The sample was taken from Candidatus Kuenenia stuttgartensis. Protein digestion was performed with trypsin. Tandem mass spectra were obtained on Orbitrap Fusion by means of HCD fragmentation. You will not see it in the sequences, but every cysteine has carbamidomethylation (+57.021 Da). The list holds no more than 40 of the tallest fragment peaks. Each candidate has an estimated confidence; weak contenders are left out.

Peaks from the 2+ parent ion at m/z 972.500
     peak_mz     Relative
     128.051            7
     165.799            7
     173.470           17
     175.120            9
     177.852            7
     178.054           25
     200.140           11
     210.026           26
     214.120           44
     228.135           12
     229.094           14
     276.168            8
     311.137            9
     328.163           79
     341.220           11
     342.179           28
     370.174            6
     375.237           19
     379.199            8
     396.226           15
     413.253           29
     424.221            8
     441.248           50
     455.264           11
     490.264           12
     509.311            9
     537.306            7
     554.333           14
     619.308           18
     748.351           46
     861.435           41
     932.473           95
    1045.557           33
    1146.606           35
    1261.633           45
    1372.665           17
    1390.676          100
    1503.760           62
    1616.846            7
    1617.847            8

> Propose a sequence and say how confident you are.
VNNLIEDTIAIEEDVTR (99%)

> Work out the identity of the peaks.
175.120 = y1, 200.140 = int. NL-CO, 214.120 = b2, 228.135 = int. NL, 229.094 = int. NN, 276.168 = y2, 311.137 = b3-NH3, 328.163 = b3, 341.220 = int. NLI, 342.179 = int. NNL, 375.237 = y3, 413.253 = a4, 424.221 = b4-NH3, 441.248 = b4, 455.264 = int. NNLI, 490.264 = y4, 537.306 = b5-NH3, 554.333 = b5, 619.308 = y5, 748.351 = y6, 861.435 = y7, 932.473 = y8, 1045.557 = y9, 1146.606 = y10, 1261.633 = y11, 1372.665 = y12-H2O, 1390.676 = y12, 1503.760 = y13, 1616.846 = y14, 1617.847 = y14 isotope

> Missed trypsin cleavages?
Missed cleavages: none.

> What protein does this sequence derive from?
Putative Mg2+ transporter MgtE (mgtE, Q1Q4J8, Kuenenia stuttgartiensis), residues 127 to 143.